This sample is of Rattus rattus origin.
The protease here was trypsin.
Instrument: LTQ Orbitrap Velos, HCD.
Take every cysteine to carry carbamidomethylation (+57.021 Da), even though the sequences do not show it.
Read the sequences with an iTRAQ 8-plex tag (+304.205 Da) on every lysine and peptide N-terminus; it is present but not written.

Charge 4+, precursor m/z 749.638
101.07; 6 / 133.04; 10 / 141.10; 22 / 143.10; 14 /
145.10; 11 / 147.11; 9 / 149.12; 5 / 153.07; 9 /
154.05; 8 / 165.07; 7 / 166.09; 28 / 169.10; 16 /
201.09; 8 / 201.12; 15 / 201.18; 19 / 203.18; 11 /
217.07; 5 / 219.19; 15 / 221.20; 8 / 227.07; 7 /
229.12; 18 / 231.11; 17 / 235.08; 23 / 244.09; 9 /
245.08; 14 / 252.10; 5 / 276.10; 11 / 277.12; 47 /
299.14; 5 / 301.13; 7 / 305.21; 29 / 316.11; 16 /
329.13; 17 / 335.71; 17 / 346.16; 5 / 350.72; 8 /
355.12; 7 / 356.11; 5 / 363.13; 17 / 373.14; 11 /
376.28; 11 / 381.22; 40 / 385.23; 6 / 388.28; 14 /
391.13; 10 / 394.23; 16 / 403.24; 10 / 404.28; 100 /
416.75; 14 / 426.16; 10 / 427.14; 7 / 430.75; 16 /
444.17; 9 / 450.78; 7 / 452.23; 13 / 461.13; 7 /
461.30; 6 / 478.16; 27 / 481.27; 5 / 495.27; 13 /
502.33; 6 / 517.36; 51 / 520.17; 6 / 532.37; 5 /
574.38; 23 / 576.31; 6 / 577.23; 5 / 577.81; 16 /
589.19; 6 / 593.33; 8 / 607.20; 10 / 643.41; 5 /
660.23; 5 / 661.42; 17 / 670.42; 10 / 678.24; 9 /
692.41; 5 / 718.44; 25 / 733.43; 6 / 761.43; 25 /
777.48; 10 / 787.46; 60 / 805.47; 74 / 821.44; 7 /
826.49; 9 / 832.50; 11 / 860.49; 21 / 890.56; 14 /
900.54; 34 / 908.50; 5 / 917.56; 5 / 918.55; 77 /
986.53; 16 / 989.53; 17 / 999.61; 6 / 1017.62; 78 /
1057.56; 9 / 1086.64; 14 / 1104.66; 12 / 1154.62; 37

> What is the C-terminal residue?
Phenylalanine, symbol F.

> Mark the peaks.
  166.09 y1
  826.49 y4
  986.53 y5
  1057.56 y6
  1154.62 y7
  577.81 y7 2+
  404.28 b1
  517.36 b2
  574.38 b3
  661.42 b4
  718.44 b5
  805.47 b6
  918.55 b7
  1017.62 b8
  1104.66 b9
  277.12 y2-H2O
  643.41 b4-H2O
  787.46 b6-H2O
  900.54 b7-H2O
  999.61 b8-H2O
  1086.64 b9-H2O
  376.28 a1
  777.48 a6
  890.56 a7
  141.10 internal PA-CO
  169.10 internal PA
  201.09 internal EA
  201.12 internal SL
  217.07 internal SM(ox)-H2O
  227.07 internal DE-H2O
  229.12 internal VE
  235.08 internal SM(ox)
  244.09 internal QD
  245.08 internal DE
  276.10 internal M(ox)Q
  316.11 internal DEA
  329.13 internal PAC
  355.12 internal QDE-H2O
  363.13 internal SM(ox)Q
  373.14 internal QDE
  391.13 internal M(ox)QD
  444.17 internal QDEA
  478.16 internal SM(ox)QD
  520.17 internal M(ox)QDE
  532.37 internal KV
  593.33 internal CK
  692.41 internal CKV
  761.43 internal PACK
  821.44 internal CKVE
  860.49 internal PACKV
  989.53 internal PACKVE
  101.07 immonium Q
  133.04 immonium C(cam)
  305.21 cleaved tag

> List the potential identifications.
* VLGSGSLVSM(ox)QDEAFPACKVEF 99%